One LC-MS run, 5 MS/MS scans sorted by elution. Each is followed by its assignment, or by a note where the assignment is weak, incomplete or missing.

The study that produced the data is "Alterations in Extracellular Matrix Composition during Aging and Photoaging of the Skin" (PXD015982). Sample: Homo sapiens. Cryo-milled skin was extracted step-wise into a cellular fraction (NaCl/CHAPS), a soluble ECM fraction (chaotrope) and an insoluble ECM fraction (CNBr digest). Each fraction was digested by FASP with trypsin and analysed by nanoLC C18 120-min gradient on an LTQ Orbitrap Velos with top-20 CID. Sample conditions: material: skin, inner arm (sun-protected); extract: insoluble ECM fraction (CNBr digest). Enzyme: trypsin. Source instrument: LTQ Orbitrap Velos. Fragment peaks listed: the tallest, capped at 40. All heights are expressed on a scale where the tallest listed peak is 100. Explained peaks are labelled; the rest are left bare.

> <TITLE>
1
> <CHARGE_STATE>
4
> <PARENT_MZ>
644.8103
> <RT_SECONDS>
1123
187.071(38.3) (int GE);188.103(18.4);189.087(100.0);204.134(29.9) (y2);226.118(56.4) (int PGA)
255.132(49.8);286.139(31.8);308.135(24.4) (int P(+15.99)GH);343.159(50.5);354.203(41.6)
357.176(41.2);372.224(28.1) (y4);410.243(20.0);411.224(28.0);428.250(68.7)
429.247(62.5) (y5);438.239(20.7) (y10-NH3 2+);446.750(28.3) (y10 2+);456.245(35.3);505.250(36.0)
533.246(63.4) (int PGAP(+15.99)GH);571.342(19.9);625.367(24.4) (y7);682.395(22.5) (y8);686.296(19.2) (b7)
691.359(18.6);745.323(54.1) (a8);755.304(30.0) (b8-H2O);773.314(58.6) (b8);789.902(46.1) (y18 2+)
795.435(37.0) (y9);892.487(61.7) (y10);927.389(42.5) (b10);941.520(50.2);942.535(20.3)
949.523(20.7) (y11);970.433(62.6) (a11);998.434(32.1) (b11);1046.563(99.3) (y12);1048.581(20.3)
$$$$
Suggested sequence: GDRGENGSPGAPGAP(+15.99)GHPGPP(+15.99)GPVGPAGK
How sure: less likely, 20%
Next best: GDRGENGSPGAP(+15.99)GAPGHPGPP(+15.99)GPVGPAGK (less likely, 20%)
The site of the modification is ambiguous.
Precursor neutral mass: 2575.212 Da

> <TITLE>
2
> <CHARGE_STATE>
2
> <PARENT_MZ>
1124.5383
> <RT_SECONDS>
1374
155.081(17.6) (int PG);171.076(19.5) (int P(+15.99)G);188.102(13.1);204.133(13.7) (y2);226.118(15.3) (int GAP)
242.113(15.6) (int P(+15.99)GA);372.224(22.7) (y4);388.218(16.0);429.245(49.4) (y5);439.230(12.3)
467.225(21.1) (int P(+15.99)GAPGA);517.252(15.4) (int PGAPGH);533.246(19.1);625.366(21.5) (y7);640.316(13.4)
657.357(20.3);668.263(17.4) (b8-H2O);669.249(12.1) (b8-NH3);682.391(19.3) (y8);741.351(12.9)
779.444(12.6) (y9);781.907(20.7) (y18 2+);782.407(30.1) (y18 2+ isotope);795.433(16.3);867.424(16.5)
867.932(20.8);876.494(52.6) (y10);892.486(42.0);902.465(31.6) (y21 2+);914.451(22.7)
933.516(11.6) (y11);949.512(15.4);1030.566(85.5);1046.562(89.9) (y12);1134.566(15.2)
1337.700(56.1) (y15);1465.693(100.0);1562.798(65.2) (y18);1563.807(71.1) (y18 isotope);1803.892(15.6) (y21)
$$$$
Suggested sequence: GENGSP(+15.99)GAPGAPGHP(+15.99)GPPGPVGPAGK
How sure: less likely, 20%
Next best: GENGSP(+15.99)GAPGAP(+15.99)GHPGPPGPVGPAGK (less likely, 15%)
The site of the modification is ambiguous.
Precursor neutral mass: 2247.062 Da

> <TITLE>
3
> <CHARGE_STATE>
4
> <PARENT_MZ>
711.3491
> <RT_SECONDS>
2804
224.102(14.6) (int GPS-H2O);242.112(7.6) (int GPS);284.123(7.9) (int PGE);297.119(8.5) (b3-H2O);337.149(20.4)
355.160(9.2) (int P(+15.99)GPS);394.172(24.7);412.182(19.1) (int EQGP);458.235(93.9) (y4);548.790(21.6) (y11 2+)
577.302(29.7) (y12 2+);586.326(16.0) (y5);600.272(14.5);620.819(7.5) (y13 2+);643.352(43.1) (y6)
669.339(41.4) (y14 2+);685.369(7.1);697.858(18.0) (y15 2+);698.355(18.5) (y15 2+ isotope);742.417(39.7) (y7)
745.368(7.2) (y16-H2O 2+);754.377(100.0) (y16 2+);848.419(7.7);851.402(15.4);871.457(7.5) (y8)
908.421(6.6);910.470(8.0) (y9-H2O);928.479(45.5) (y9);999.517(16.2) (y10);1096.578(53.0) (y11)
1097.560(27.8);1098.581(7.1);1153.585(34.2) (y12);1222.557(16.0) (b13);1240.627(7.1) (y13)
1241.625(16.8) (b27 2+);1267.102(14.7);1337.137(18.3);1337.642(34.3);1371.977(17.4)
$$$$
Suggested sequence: GEQGPPGPP(+15.99)GFQGLP(+15.99)GPSGPAGEVGKPGER
How sure: less likely, 35%
Next best: GEQGPP(+15.99)GPPGFQGLP(+15.99)GPSGPAGEVGKPGER (less likely, 35%)
The site of the modification is ambiguous.
Precursor neutral mass: 2841.367 Da

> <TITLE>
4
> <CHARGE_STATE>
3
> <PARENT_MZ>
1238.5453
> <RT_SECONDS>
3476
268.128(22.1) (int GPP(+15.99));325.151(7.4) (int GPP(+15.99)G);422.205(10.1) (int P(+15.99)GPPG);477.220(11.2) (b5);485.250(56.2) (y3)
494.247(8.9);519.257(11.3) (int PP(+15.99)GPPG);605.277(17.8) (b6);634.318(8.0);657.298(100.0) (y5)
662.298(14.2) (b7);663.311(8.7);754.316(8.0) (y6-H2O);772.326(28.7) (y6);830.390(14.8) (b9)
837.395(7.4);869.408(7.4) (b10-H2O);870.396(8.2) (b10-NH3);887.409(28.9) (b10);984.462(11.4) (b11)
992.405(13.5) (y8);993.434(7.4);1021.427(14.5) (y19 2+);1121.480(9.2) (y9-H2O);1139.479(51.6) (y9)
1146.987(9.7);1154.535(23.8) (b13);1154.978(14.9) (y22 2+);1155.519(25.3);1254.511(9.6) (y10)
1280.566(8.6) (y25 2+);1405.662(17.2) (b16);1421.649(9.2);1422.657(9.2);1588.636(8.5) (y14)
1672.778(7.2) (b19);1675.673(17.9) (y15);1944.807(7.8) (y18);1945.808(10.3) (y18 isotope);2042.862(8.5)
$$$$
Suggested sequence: GPQGHQGPAGPP(+15.99)GPPGPP(+15.99)GPP(+15.99)GVSGGGYDFGYDGDFYR
How sure: less likely, 25%
Next best: GPQGHQGPAGPP(+15.99)GPP(+15.99)GPPGPP(+15.99)GVSGGGYDFGYDGDFYR (less likely, 10%)
The site of the modification is ambiguous.
Precursor neutral mass: 3712.614 Da

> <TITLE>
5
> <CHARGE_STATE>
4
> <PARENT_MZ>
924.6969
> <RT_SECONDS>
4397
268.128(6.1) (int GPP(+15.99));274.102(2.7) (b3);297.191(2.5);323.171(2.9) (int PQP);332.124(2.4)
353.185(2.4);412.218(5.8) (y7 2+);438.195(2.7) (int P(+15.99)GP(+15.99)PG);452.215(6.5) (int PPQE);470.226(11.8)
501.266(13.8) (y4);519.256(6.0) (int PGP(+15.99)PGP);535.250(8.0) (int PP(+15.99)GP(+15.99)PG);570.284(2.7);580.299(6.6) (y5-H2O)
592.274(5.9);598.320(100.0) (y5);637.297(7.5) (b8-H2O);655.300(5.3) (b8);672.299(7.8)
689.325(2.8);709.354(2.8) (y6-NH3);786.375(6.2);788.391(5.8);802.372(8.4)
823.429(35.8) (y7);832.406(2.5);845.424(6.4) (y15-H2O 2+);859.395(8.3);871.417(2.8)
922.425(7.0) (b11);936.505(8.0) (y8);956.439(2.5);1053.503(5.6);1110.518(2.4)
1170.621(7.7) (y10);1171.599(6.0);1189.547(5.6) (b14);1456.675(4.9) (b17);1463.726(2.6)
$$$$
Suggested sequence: TGDAGPVGPP(+15.99)GP(+15.99)PGP(+15.99)PGPPGPPSAGFDFSFLPQPPQEK
How sure: less likely, 10%
Next best: TGDAGPVGP(+15.99)PGPP(+15.99)GP(+15.99)PGPPGPPSAGFDFSFLPQPPQEK (less likely, 10%); TGDAGPVGP(+15.99)PGP(+15.99)PGPP(+15.99)GPPGPPSAGFDFSFLPQPPQEK (less likely, 10%)
The site of the modification is ambiguous.
Precursor neutral mass: 3694.758 Da